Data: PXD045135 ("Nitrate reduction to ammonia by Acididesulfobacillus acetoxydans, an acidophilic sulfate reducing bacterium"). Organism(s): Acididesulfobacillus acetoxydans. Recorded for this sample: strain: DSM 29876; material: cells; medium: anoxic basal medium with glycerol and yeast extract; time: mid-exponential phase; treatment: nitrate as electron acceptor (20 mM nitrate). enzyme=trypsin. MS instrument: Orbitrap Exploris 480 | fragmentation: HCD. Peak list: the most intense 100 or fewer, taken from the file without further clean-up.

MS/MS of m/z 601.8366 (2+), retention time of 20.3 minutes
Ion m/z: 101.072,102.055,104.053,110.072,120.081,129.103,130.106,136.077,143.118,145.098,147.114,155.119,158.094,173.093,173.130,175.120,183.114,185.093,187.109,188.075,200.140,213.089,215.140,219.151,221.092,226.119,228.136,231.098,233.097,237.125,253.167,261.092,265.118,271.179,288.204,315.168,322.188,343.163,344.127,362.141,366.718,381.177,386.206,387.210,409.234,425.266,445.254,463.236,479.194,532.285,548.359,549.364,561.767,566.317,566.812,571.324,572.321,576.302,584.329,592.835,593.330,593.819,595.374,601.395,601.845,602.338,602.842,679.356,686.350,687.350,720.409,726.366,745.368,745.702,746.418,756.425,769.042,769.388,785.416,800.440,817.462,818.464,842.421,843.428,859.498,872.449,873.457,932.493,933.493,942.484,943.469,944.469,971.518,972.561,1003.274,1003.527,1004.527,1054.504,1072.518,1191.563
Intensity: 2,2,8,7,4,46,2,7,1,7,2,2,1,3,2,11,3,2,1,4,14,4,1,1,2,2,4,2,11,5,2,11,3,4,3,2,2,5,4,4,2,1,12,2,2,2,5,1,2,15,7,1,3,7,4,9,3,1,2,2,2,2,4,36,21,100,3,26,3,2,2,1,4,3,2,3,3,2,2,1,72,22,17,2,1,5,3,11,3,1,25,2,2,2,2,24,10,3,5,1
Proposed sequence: AKADPGDIIFR
Confidence: 99%
Chemical formula: C54H87N15O16
Calculated monoisotopic mass: 1201.6455 Da
Precursor mass error: +10.9 ppm
Share of listed intensity explained: 31%
Observed mass: 1201.659 Da
Stretches of unproven order: G6-D7
Matched peaks: 175.12 (y1), 322.19 (y2), 548.36 (y4), 720.41 (y6), 817.46 (y7), 409.23 (y7 2+), 932.49 (y8), 1003.53 (y9), 566.32 (y10 2+), 200.14 (b2), 271.18 (b3), 386.21 (b4), 158.09 (y1-NH3), 800.44 (y7-NH3), 183.11 (b2-NH3), 253.17 (b3-H2O), 592.84 (precursor-H2O 2+), 315.17 (int. KAD), 120.08 (F immonium), 387.21 (b4 iso1), 549.36 (y4 iso1), 818.46 (y7 iso1), 933.49 (y8 iso1), 1004.53 (y9 iso1)
Apparently also in the isolation window: METYFSGNVR, charge 2, m/z 602.28; its peaks: 261.09 (b2), 362.14 (b3), 445.25 (y4), 532.29 (y5), 679.36 (y6), 842.42 (y7), 943.47 (y8), 1072.52 (y9)